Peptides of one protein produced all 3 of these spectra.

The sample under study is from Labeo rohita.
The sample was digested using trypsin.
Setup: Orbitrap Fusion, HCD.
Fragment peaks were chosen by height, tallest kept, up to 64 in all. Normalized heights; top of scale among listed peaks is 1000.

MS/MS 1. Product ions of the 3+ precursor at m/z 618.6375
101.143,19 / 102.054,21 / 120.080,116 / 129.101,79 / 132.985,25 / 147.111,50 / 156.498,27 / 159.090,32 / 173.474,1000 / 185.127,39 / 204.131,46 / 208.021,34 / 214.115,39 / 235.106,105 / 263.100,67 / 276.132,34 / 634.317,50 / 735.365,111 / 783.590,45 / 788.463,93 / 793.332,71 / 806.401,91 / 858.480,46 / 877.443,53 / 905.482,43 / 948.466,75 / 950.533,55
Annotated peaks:
y1 +K	147.111
y2 +G	204.131
y6	634.317
y7 +T	735.365
y8 +A	806.401
y9 +A	877.443
y10 +A	948.466
b2 +FQ	276.132
b7	793.332
y1-18	129.101
internal AAA	214.115
imm. E	102.054
imm. F	120.080
Interpretation: FQDTTEALAAATAMVEGK, almost certain

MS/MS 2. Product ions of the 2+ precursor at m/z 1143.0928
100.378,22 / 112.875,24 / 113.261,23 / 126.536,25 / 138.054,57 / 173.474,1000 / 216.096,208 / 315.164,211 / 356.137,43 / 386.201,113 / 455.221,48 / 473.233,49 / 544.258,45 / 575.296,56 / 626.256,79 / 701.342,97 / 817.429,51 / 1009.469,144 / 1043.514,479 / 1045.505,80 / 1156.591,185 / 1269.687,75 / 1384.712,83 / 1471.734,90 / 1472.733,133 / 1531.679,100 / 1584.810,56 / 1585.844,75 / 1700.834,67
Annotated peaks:
y5	575.296
y7 +EI	817.429
y9 +PE	1043.514
y10 +L	1156.591
y11 +I	1269.687
y12 +D	1384.712
y13 +S	1471.734
y14 +L	1584.810
b2 +TN	216.096
b3 +V	315.164
b4 +A	386.201
b5 +S	473.233
b7 +LD	701.342
b5-18	455.221
y13 iso1	1472.733
Interpretation: TNVASLDLSDILPEEIEAEVK, almost certain

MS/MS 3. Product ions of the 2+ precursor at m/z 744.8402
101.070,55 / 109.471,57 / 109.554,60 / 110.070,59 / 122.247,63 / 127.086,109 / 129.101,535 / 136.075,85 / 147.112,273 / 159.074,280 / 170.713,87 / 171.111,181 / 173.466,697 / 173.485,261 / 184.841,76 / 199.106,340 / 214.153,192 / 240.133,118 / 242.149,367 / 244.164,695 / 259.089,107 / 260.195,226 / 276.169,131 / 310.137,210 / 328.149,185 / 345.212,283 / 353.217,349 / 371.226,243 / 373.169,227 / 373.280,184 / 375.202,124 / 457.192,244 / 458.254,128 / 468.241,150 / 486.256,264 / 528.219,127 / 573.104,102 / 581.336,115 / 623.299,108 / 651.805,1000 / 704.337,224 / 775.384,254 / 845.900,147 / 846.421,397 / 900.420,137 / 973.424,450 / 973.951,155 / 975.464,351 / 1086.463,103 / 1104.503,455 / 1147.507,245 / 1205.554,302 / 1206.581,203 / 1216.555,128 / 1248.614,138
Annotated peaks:
y1 +K	147.112
y2 +P	244.164
y3 +T	345.212
y6 +ETE	704.337
y7 +A	775.384
y8 +A	846.421
y9 +E	975.464
y10 +E	1104.503
y11 +T	1205.554
y12^2+ +P	651.805
y1-18	129.101
a2	159.074
internal PTE-18	310.137
internal PTE	328.149
internal AAET	373.169
internal PTEE	457.192
Interpretation: DAPTEEAAETETPK, almost certain

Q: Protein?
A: Nucleolar protein 58 (H4Q32_011804, A0ABQ8MKC3).

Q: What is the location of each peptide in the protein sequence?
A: FQDTTEALAAATAMVEGK (89-106), TNVASLDLSDILPEEIEAEVK (255-275), DAPTEEAAETETPK (498-511).

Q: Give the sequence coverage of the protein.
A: 9%, that is 53 of 587 residues.